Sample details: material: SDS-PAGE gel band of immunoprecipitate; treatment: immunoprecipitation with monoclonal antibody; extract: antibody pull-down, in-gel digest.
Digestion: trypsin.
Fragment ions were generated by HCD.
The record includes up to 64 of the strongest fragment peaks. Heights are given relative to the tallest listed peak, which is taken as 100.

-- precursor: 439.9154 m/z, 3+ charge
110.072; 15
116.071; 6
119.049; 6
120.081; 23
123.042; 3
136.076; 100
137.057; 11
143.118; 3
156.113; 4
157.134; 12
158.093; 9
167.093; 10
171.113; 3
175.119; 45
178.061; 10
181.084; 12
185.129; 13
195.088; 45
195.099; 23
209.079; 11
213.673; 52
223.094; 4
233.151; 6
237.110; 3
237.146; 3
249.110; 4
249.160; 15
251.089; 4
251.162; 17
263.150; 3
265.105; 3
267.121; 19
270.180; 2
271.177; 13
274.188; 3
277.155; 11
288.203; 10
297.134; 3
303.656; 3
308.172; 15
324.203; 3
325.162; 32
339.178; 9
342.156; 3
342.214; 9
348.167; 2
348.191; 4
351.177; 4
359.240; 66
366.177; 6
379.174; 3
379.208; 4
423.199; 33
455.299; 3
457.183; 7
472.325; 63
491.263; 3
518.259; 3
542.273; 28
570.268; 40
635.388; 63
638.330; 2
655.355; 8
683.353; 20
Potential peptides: {"GHIDFIYLALR": "99%"}
Formula: C63H96N16O15
Calculated mass: 1316.7241 Da
Mass error: +0.2 ppm
Intensity explained: 70%
From protein: Evolutionarily conserved signaling intermediate in Toll pathway, mitochondrial (ECSIT, Q9BQ95)
Position in protein: 105-115
Protein's organism: Homo sapiens
Observed mass: 1316.724 Da
Order not shown by the fragments: G1-H2
Assignments:
m/z 110.072: imm(H)
m/z 120.081: imm(F)
m/z 136.076: imm(Y)
m/z 157.134: LA-28 internal
m/z 158.093: y1-17
m/z 167.093: a2
m/z 175.119: y1
m/z 185.129: LA internal
m/z 195.088: b2
m/z 249.160: IY-28 internal
m/z 271.177: y2-17
m/z 277.155: IY internal
m/z 288.203: y2
m/z 308.172: b3
m/z 342.214: y3-17
m/z 348.191: YLA internal
m/z 359.240: y3
m/z 366.177: HID internal
m/z 423.199: b4
m/z 455.299: y4-17
m/z 472.325: y4
m/z 542.273: a5
m/z 570.268: b5
m/z 635.388: y5
m/z 655.355: a6
m/z 683.353: b6